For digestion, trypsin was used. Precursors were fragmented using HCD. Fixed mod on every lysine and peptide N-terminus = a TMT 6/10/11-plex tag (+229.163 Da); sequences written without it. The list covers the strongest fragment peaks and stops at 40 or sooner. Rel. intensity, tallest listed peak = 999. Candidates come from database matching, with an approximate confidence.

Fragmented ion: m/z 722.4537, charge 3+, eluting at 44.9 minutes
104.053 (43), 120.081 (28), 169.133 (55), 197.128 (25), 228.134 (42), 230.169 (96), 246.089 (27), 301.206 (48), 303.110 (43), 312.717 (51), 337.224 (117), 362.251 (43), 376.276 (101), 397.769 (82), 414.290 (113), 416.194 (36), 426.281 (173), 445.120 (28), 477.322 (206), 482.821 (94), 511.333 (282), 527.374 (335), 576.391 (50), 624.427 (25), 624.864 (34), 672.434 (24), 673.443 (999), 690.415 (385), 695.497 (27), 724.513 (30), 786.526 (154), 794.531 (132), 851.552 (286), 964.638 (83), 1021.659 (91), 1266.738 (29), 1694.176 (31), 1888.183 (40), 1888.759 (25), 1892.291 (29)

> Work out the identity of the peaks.
376.276 is y1+ | 477.322 is y2+ | 576.391 is y3+ | 673.443 is y4+ | 337.224 is y4++ | 786.526 is y5+ | 301.206 is b1+ | 414.290 is b2+ | 527.374 is b3+ | 624.427 is b4+ | 794.531 is b6+ | 851.552 is b7+ | 964.638 is b8+ | 1021.659 is b9+ | 1266.738 is b11+ | 169.133 is internal PV-CO | 197.128 is internal PV | 228.134 is internal NL | 246.089 is internal MN | 303.110 is internal GMN | 416.194 is internal LGMN | 104.053 is M immonium | 230.169 is cleaved tag

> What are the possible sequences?
1. AIIPVAGLGMNLLPVTK (0.90)

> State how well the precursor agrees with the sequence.
Error in ppm: -1.4 (calculated m/z 722.4547).

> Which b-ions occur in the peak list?
b1, b2, b3, b4, b6, b7, b8, b9 and b11.

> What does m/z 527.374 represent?
It is b3+ at m/z 527.374: the first 3 residues (AII), charge 1+.